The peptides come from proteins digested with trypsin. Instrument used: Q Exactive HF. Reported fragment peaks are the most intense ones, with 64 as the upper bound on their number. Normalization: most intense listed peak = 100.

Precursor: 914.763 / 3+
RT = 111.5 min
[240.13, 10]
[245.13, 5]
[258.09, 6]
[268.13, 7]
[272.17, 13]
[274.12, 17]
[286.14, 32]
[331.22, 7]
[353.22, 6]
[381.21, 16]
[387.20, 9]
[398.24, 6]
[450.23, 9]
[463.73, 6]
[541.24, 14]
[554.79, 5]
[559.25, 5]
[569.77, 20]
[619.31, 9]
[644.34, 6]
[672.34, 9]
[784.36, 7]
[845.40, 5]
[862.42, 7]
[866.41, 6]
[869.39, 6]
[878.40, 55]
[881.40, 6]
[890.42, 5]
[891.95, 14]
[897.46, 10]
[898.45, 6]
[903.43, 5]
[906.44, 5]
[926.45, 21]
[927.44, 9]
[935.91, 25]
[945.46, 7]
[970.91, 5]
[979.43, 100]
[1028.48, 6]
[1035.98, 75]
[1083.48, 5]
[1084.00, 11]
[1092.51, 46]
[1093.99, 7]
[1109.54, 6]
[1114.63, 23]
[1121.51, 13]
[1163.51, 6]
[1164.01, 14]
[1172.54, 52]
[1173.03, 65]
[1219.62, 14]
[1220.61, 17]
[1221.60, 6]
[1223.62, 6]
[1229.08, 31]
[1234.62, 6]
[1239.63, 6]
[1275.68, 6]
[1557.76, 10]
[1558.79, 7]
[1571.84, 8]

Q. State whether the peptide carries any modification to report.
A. Yes, this peptide has carbamidomethylation on C5.

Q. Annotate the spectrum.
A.
b3-H2O+ 268.13
int. LC[Carbamidomethyl] 274.12
b3+ 286.14
y2+ 331.22
b4-H2O+ 381.21
int. LC[Carbamidomethyl]L 387.20
y7++ 463.73
b5-H2O+ 541.24
b5+ 559.25
y9++ 569.77
y10++ 619.31
a6+ 644.34
b6+ 672.34
y13++ 784.36
y15-H2O++ 869.39
y15++ 878.40
y7+ 926.45
y16++ 935.91
y17-NH3++ 970.91
y17++ 979.43
y18++ 1035.98
y19-NH3++ 1084.00
y19++ 1092.51
y9-NH3+ 1121.51
y20-H2O++ 1163.51
y20-NH3++ 1164.01
y20++ 1172.54
y21++ 1229.08

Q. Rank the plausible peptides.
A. EGVLC[Carbamidomethyl]LLSDSTNSEVPDFTMSERR
Conf.: secure

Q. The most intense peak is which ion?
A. Assignment for m/z 979.43: y17++, i.e. the last 17 residues (SDSTNSEVPDFTMSERR), charge 2+.

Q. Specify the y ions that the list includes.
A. y2, y7, y9, y10, y13, y15, y16, y17, y18, y19, y20 and y21.

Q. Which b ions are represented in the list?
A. b3, b5 and b6.

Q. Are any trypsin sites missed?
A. Cleavage was missed after R23, for a total of 1.